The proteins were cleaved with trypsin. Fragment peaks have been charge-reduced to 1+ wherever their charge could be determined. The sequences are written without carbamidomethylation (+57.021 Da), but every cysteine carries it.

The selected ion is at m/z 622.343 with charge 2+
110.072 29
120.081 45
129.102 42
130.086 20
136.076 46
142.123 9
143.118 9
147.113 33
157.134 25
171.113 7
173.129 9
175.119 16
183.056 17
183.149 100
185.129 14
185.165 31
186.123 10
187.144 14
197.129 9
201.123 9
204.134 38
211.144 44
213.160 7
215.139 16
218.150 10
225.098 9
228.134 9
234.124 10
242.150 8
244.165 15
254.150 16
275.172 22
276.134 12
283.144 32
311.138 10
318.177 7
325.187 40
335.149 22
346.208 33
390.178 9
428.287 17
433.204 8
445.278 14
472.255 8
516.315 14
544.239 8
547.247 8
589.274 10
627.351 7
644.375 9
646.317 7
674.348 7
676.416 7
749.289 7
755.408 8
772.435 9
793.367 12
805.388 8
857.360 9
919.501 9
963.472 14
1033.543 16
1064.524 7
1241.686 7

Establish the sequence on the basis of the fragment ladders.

Precursor neutral mass is 1242.671 Da (m/z 622.343, charge state 2+).

The y series is read from the C-terminus and starts from water plus a proton (19.018):
y1 147.113: +128.095 = K
y2 204.134: +57.021 = G
y3 275.172: +71.038 = A
y4 346.208: +71.036 = A
y5 445.278: +99.070 = V
y6 516.315: +71.037 = A
y7 644.375: +128.060 = Q
y8 772.435: +128.060 = Q
y9 919.501: +147.066 = F
y10 1033.543: +114.042 = N
MH+ minus the last y ion: 210.14 = maybe L/I + P; order not shown

Series: b; read from: N-terminus; start: a proton (1.007):
b2 211.144: +210.137 = maybe L/I + P; order not shown
b3 325.187: +114.043 = N
b4 472.255: +147.068 = F

These steps get as far as [210.137 Da]NFQQAVAAGK, leaving the gaps open.

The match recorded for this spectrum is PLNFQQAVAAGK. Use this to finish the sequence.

210.137 = PL (calculated 210.137)
Calculated mass 1242.672 Da; observed 1242.671 Da.

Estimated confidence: 0.99
Interpreted peaks: 183.15 -> a2 | 120.08 -> Imm-F | 211.14 -> b2 | 129.10 -> y1-18 | 325.19 -> b3 | 204.13 -> y2 | 147.11 -> y1 | 346.21 -> y4 | 275.17 -> y3 | 130.09 -> y1-17 | 1033.54 -> y10 | 516.32 -> y6 | 445.28 -> y5 | 276.13 -> int FQ | 186.12 -> y2-18 | 919.50 -> y9 | 644.38 -> y7 | 143.12 -> int AV-28 | 772.44 -> y8 | 390.18 -> int NFQ | 228.13 -> int LN | 472.26 -> b4 | 755.41 -> y8-17 | 242.15 -> int AVA | 171.11 -> int AV | 627.35 -> y7-17